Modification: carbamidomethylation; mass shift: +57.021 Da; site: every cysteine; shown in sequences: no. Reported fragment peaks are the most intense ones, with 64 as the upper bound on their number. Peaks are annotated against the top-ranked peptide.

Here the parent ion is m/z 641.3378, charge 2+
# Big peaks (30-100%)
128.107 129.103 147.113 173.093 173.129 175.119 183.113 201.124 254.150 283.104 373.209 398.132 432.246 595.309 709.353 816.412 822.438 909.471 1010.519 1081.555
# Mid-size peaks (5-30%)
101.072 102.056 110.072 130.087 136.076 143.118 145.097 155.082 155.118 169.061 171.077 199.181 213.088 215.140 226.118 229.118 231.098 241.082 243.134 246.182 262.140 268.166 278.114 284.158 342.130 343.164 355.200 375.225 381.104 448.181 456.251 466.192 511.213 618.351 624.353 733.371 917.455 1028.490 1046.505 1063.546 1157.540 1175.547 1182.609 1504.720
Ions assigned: 147.113 [y1 +K]; 246.182 [y2 +V]; 375.225 [y3 +E]; 432.246 [y4 +G]; 595.309 [y5 +Y]; 709.353 [y6 +N]; 822.438 [y7 +L]; 909.471 [y8 +S]; 1010.519 [y9 +T]; 1081.555 [y10 +A]; 1182.609 [y11 +T]; 201.124 [b2 +VT]; 373.209 [b4 +AT]; 129.103 [y1-H2O]; 130.087 [y1-NH3]; 1063.546 [y10-H2O]; 183.113 [b2-H2O]; 254.150 [b3-H2O]; 355.200 [b4-H2O]; 173.129 [a2]; 145.097 [internal TA-CO]; 155.082 [internal TA-H2O]; 173.093 [internal TA]; 229.118 [internal EV]; 278.114 [internal NY]; 102.056 [immonium E]; 136.076 [immonium Y]
Best hit: VTATSLNYGEVK
ID confidence: high, 99%
Monoisotopic mass: 1280.6612 Da | Precursor error: -0.1 ppm | Matched intensity: 63% | Protein: Zinc-type alcohol dehydrogenase-like protein (SRIMR7_35240, A0ABY3ZDF2) | Species: Streptomyces rimosus | Neutral mass: 1280.661 Da

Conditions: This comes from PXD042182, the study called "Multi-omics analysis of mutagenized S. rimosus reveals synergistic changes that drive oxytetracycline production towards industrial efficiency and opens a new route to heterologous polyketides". Sample origin: Streptomyces rimosus subsp. rimosus. The proteins underwent trypsin digestion. The mass spectrometer was Q Exactive HF. Fragments with a clear isotope pattern were recalculated as singly charged ions.